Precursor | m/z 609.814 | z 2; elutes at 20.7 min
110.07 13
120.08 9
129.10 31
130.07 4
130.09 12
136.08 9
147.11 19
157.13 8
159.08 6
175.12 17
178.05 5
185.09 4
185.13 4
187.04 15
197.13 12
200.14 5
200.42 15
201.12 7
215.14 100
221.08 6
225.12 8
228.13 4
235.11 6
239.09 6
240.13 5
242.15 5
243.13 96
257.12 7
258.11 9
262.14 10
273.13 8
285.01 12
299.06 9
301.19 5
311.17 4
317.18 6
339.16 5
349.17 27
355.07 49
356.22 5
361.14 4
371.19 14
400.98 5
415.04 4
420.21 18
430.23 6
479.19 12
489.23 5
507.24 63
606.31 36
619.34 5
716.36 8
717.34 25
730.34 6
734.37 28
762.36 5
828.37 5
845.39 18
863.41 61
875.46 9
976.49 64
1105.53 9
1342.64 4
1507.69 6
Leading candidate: LEIEQVSASDK (very high, 99%)
Formula: C51H87N13O21
Calculated monoisotopic mass: 1217.6139 Da
Share of listed intensity explained: 67%
Backbone bonds with an ion: 9 of 10
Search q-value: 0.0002
Source protein: non-specific serine/threonine protein kinase (LOC409821, A0A7M7KXL5)
Neutral mass: 1217.613 Da
Explained peaks:
110.07 13 ?
120.08 9 ?
129.10 31 y1-H2O
130.07 4 ?
130.09 12 y1-NH3
136.08 9 ?
147.11 19 y1
157.13 8 ?
159.08 6 SA internal
175.12 17 ?
178.05 5 ?
185.09 4 ?
185.13 4 ?
187.04 15 ?
197.13 12 ?
200.14 5 QV-CO internal
200.42 15 ?
201.12 7 ?
215.14 100 a2
221.08 6 ?
225.12 8 b2-H2O
228.13 4 QV internal
235.11 6 ?
239.09 6 ?
240.13 5 ?
242.15 5 ?
243.13 96 b2
257.12 7 ?
258.11 9 EQ internal
262.14 10 y2
273.13 8 ?
285.01 12 ?
299.06 9 ?
301.19 5 ?
311.17 4 ?
317.18 6 ?
339.16 5 ?
349.17 27 y3
355.07 49 ?
356.22 5 b3
361.14 4 SASD internal
371.19 14 IEQ internal
400.98 5 ?
415.04 4 ?
420.21 18 y4
430.23 6 ?
479.19 12 ?
489.23 5 y5-H2O
507.24 63 y5
606.31 36 y6
619.34 5 ?
716.36 8 y7-H2O
717.34 25 y7-NH3
730.34 6 ?
734.37 28 y7
762.36 5 ?
828.37 5 ?
845.39 18 y8-H2O
863.41 61 y8
875.46 9 ?
976.49 64 y9
1105.53 9 ?
1342.64 4 ?
1507.69 6 ?

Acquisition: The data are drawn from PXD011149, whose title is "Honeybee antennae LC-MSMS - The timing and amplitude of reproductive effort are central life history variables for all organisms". Material from Apis mellifera was analysed. Protease used: trypsin. MS used: Q Exactive.